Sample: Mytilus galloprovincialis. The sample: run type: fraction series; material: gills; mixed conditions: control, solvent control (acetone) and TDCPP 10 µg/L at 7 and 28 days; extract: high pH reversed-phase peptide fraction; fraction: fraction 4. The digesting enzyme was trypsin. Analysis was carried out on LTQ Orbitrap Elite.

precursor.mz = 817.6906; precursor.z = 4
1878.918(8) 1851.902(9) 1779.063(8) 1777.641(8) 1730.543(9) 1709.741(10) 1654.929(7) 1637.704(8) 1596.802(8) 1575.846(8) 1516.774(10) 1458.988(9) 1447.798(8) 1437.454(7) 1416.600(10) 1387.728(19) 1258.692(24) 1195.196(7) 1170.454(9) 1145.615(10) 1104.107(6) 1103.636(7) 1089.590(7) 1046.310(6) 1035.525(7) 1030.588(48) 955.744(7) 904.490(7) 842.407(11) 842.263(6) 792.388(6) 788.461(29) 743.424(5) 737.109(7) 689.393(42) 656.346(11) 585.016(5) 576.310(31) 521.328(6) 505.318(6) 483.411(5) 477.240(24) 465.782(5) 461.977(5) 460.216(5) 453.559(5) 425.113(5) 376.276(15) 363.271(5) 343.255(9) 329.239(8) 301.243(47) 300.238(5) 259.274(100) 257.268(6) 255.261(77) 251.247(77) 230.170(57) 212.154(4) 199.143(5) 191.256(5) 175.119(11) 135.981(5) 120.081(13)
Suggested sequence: (+229.16)-VM(+15.99)EDADMK(+229.16)K(+229.16)EEIDEIVLVGGSTR (prob. 70%); or (+229.16)-VMEDADM(+15.99)K(+229.16)K(+229.16)EEIDEIVLVGGSTR (prob. 25%)
These differ only in where the modification sits.
Precursor neutral mass: 3266.733 Da
Ion assignments (top candidate): 230.17 whole tag | 1030.59 y10 | 301.24 a1 | 689.39 y7 | 576.31 y6 | 788.46 y8 | 1258.69 y12 | 477.24 y5 | 175.12 y1 | 842.41 b6-CH4SO | 656.35 b4-CH4SO | 1516.77 y14 | 1145.62 y11 | 329.24 b1 | 460.22 y5-NH3